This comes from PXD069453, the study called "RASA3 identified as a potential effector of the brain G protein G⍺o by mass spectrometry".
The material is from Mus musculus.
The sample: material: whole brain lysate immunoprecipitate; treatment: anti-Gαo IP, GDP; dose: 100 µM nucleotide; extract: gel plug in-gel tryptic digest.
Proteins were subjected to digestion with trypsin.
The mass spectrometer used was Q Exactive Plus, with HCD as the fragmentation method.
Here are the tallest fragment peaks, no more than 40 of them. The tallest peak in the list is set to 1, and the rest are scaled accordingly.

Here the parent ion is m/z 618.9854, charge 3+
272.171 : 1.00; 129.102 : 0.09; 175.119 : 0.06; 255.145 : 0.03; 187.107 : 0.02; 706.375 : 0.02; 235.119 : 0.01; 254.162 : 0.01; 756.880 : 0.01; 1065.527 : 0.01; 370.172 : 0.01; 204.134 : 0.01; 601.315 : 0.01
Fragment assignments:
706.375	y5
1065.527	y8
756.880	y12^2+
129.102	y1-H2O
187.107	a2
Peptide: DVKPHNVMIDHEHRK 60%